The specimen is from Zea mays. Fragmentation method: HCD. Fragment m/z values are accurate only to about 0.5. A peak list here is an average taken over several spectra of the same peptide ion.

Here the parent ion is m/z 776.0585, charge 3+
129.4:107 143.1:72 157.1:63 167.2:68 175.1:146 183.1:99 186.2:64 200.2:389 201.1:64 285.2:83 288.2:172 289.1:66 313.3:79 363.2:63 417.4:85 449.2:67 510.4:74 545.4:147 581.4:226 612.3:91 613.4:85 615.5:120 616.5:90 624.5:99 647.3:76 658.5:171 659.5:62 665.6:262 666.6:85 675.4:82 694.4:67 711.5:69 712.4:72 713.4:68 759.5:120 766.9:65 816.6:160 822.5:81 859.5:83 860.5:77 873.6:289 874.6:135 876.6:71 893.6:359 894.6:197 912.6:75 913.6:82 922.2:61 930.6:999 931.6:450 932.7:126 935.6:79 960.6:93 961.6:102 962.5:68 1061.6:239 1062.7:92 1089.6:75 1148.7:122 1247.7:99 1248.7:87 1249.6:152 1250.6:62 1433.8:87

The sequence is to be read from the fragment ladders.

The neutral mass is 2325.154 Da for the 3+ precursor at m/z 776.0585.

From the C-terminus, the y series, with water plus one proton (19.018) as its origin:
y1 175.1: +156.1 = R
y2 288.2: +113.1 = L/I
y3 417.4: +129.2 = E
y4 545.4: +128.0 = K/Q
y5 658.5: +113.1 = L/I
y6 759.5: +101.0 = T
y7 816.6: +57.1 = G
y8 873.6: +57.0 = G
y9 930.6: +57.0 = G
y10 1061.6: +131.0 = M
y11 1148.7: +87.1 = S
y12 1249.6: +100.9 = T
y14 1433.8: +184.2 = tentatively A + L/I, or P + S, order unknown
Delta (MH+ - last y): 892.4 = unidentified residues

Take a proton (1.007) as the start and read the b series from the N-terminus:
b2 200.2: +199.2 = tentatively A + K/Q, order unknown
b3 313.3: +113.1 = L/I
b? 675.4: +362.1 = unidentified residues
b? 822.5: +147.1 = F
b? 893.6: +71.1 = A

Reading, N- to C-terminus: [199.2]L[362.1]FA[184.2]TSMGGGTL(K/Q)ELR (unresolved stretches are given as masses). Leu and Ile weigh the same, so both are written L.

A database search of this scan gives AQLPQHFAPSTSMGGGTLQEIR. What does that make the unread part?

Gap 199.2 -> AQ (199.096)
Gap 362.1 -> PQH (362.170)
Gap 184.2 -> PS (184.085)
Peptide mass: 2325.154 Da (calculated).

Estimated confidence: 0.99
Annotation:
175.1 y1
288.2 y2
417.4 y3
545.4 y4
658.5 y5
759.5 y6
816.6 y7
873.6 y8
930.6 y9
1061.6 y10
1148.7 y11
1249.6 y12
1433.8 y14
200.2 b2
313.3 b3
675.4 b6
822.5 b7
893.6 b8
912.6 y9-H2O
913.6 y9-NH3
183.1 b2-NH3
876.6 b8-NH3
1247.7 b12-H2O
624.5 b12-H2O++
285.2 a3
510.4 a5
647.3 a6
659.5 y5 isotope
874.6 y8 isotope
894.6 b8 isotope
931.6 y9 isotope
1062.7 y10 isotope
1248.7 b12-H2O isotope
1250.6 y12 isotope